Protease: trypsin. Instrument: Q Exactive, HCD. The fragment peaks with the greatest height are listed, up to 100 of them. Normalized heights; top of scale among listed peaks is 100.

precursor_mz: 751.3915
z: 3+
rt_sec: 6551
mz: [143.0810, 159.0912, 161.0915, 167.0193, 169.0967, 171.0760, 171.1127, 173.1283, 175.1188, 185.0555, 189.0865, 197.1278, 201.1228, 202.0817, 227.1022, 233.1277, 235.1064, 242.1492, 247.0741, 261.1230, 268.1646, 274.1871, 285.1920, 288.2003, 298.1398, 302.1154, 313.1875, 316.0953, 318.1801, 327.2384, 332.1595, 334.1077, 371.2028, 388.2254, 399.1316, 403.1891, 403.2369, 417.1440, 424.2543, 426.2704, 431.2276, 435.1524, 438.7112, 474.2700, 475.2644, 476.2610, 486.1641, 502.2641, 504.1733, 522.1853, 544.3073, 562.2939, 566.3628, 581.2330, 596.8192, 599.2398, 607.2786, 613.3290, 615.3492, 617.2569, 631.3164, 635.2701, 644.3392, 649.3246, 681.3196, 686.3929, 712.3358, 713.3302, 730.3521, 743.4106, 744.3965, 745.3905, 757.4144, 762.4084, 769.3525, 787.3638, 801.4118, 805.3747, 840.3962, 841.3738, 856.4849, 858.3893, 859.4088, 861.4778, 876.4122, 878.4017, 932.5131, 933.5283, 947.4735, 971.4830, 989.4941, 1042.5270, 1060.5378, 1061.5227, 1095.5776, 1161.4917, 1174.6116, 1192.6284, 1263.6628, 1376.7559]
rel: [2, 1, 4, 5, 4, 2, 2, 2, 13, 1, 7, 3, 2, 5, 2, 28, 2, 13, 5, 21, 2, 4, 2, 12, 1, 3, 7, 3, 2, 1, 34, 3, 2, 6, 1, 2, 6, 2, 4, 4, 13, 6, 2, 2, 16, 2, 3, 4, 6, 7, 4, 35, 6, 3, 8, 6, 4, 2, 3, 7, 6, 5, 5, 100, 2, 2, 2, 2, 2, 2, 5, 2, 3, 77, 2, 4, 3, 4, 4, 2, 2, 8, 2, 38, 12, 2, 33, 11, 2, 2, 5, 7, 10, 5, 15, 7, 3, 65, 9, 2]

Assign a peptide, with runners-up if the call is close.
* STMDSILGALAPYAVLSSSNVR | secure, 99%

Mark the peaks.
161.0915: a2 | 169.0967: internal-AP | 171.0760: b2-H2O | 171.1127: internal-LG | 173.1283: internal-SI-CO | 175.1188: y1 | 189.0865: b2 | 201.1228: internal-SI | 202.0817: internal-SN | 233.1277: internal-PY-CO | 235.1064: internal-YA | 242.1492: internal-LGA | 247.0741: internal-MD | 261.1230: internal-PY | 274.1871: y2 | 302.1154: b3-H2O | 313.1875: internal-GALA | 316.0953: internal-MDS-H2O | 332.1595: internal-APY | 334.1077: internal-MDS | 371.2028: y3-NH3 | 388.2254: y3 | 417.1440: b4-H2O | 431.2276: internal-PYAV | 435.1524: b4 | 475.2644: y4 | 504.1733: b5-H2O | 522.1853: b5 | 562.2939: y5 | 596.8192: y11^2+ | 607.2786: a6 | 617.2569: b6-H2O | 631.3164: y6-H2O | 635.2701: b6 | 649.3246: y6 | 744.3965: y7-H2O | 745.3905: prec-H2O^3+ | 762.4084: y7 | 787.3638: b8-H2O | 805.3747: b8 | 861.4778: y8 | 876.4122: b9 | 932.5131: y9 | 971.4830: b10-H2O | 989.4941: b10 | 1042.5270: b11-H2O | 1060.5378: b11 | 1095.5776: y10 | 1174.6116: y11-H2O | 1192.6284: y11 | 1263.6628: y12 | 1376.7559: y13

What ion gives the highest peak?
m/z 649.3246 is labelled y6, which refers to the last 6 residues (SSSNVR), charge 1+.